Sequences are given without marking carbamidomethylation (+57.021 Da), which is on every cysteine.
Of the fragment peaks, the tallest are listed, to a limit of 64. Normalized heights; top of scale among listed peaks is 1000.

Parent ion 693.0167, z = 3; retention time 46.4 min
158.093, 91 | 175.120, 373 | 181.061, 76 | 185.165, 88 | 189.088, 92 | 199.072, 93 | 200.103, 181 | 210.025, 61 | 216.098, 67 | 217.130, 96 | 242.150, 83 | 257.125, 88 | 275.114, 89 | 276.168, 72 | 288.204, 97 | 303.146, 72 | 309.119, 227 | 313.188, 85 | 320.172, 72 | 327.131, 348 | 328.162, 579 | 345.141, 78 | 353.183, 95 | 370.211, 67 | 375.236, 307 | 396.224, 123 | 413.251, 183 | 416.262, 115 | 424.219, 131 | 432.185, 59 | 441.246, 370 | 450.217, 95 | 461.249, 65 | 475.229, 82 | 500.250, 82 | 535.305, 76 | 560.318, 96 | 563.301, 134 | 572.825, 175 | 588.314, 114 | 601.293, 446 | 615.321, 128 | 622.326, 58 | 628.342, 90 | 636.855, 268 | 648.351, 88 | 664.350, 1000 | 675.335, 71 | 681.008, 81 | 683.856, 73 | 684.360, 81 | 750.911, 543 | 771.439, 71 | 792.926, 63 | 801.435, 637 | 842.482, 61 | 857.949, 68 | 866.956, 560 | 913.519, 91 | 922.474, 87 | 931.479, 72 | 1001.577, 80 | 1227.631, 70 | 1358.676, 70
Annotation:
175.120  y1
276.168  y2
375.236  y3
572.825  y9++
636.855  y10++
750.911  y12++
801.435  y13++
866.956  y14++
345.141  b3
158.093  y1-NH3
601.293  y5-H2O
628.342  y10-NH3++
792.926  y13-NH3++
857.949  y14-H2O++
922.474  y15-NH3++
199.072  b2-H2O
327.131  b3-H2O
189.088  a2
216.098  int. SQ
242.150  int. IQ
500.250  int. REDV
Interpretation: ESQMTDIQKQIREDVTR [near certain]
Modified residues: none
Molecular formula: C84H145N27O32S
Calculated monoisotopic mass: 2076.0270 Da
Mass error: +0.6 ppm
Bond coverage: 8 of 16
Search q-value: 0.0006
Protein match: Thylakoid membrane protein (CHLRE_16g665250v5, A8JF87)
Protein positions: 139-155
Taxon: Chlamydomonas reinhardtii
Precursor neutral mass: 2076.028 Da

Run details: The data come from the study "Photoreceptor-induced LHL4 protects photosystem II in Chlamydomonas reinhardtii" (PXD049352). Sample origin: Chlamydomonas reinhardtii. Proteins were subjected to digestion with trypsin. Analysis was carried out on Orbitrap Exploris 480.